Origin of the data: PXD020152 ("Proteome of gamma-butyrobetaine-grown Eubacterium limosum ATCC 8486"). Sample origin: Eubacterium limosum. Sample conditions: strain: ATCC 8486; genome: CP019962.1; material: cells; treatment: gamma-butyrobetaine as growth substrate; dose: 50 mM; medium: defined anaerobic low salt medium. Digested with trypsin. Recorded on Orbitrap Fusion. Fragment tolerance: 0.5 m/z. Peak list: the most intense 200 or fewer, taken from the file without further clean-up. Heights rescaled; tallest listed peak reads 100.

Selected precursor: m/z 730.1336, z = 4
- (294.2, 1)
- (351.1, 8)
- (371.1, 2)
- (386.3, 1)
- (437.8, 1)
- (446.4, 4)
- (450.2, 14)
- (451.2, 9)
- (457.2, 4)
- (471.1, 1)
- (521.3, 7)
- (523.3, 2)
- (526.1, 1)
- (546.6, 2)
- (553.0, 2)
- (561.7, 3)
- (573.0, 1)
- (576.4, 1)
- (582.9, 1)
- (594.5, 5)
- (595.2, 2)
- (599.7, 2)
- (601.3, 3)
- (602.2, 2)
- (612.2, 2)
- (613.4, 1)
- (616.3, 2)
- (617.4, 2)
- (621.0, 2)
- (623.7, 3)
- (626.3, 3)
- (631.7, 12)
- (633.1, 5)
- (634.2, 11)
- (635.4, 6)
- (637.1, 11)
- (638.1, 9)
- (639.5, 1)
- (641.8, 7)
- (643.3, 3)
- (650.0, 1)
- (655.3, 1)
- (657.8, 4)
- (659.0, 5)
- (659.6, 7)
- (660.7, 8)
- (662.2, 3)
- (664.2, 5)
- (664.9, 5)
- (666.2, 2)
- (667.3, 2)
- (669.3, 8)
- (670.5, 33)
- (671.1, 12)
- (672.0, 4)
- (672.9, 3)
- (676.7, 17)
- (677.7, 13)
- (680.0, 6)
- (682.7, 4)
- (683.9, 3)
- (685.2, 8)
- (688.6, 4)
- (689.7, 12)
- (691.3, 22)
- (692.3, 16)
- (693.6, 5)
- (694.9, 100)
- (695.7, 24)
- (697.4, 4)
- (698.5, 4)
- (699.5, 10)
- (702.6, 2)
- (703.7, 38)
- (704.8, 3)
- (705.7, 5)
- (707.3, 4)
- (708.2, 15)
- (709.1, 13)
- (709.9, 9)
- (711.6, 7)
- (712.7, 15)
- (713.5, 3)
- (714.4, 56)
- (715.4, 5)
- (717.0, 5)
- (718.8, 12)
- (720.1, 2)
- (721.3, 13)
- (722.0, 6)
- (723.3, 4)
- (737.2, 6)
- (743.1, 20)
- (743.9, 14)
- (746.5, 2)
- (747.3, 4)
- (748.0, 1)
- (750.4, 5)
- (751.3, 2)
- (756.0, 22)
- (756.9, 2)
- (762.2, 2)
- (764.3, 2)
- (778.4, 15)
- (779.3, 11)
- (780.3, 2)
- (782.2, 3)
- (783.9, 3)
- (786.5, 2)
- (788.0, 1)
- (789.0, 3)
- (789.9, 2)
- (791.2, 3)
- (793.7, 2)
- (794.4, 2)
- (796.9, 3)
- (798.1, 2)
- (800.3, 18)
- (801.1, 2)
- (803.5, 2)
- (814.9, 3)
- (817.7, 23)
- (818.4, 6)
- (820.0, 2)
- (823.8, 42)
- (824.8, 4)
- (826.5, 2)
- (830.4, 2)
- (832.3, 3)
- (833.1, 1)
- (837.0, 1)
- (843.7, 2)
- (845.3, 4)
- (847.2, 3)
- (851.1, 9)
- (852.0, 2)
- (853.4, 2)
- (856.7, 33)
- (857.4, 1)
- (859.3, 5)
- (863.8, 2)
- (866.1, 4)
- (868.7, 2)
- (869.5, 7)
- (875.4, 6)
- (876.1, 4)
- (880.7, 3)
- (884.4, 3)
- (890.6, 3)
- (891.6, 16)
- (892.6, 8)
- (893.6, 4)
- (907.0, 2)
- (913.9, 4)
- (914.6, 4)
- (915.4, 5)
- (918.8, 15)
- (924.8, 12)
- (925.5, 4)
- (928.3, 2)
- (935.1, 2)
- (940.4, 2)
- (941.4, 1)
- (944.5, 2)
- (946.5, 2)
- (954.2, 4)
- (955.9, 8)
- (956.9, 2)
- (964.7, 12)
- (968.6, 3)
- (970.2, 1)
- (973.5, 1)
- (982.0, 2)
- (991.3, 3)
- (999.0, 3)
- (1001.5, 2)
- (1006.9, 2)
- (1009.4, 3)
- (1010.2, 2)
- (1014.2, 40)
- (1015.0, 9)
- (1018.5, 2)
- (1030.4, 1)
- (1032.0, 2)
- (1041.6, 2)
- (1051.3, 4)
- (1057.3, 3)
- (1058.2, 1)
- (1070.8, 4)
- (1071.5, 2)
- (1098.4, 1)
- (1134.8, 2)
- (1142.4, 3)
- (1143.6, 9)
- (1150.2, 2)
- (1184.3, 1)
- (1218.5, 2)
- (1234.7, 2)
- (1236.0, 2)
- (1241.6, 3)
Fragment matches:
* 351.1 = y3
* 450.2 = y4
* 521.3 = y5
* 634.2 = y6
* 676.7 = b19^3
* 691.3 = y7
* 714.4 = b20^3
* 743.1 = b21^3
* 756.0 = b13^2
* 778.4 = y8
* 823.8 = b24^3
* 856.7 = b25^3
* 891.6 = y9
* 892.6 = y9 13C
* 924.8 = b27^3
* 964.7 = b18^2
* 1014.2 = b19^2
Leading candidate: YKPVQHIAQQSETGSATTVISGLAVGM[Oxidation]K
Posterior probability: 0.99
Formula: C126H209N35O42S
Cleavages seen: 10 of 27
Neutral mass: 2916.505 Da
Order not fixed by the main ion series: Y1-T13, G14-T18, G26-M27